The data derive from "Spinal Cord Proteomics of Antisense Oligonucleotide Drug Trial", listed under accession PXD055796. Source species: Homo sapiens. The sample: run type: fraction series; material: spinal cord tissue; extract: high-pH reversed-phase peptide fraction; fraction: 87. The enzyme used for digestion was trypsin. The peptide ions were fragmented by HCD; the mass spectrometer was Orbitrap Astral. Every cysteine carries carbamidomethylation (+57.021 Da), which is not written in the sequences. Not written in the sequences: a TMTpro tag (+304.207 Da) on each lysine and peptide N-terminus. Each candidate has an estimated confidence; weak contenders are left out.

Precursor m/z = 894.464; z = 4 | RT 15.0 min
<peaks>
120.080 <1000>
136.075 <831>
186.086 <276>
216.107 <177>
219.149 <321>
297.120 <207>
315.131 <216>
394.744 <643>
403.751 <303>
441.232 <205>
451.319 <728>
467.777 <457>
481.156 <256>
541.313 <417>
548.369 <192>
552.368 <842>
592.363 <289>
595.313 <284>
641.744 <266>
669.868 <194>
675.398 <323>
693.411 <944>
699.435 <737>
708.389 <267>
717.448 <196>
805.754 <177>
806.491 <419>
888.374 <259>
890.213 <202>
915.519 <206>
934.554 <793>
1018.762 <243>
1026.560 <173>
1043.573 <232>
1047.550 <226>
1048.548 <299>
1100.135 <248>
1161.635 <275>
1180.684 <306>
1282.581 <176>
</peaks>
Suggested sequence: SSLTIQFVEGQFVDSYDPTIENTFTK
ID confidence: good
Theoretical neutral mass: 3573.8376 Da
Bonds covered: 9 of 25
From protein: GTP-binding protein Rheb (RHEB, Q15382)
Position in protein: 20-45
Taxon: Homo sapiens
Precursor neutral mass: 3573.827 Da
Order not shown by the fragments: S1-L3, F7-V8, E9-I20, E21-T23
Fragment ions: [(120.080, "imm. F"), (136.075, "imm. Y"), (186.086, "internal-GQ"), (297.120, "internal-EGQ-H2O"), (315.131, "internal-EGQ"), (441.232, "internal-PTIE"), (451.319, "y1"), (481.156, "internal-DSYD"), (552.368, "y2"), (592.363, "b3"), (675.398, "b4-H2O"), (693.411, "b4"), (699.435, "y3"), (806.491, "b5"), (890.213, "precursor-NH3^4"), (934.554, "b6"), (1043.573, "y6"), (1180.684, "b8")]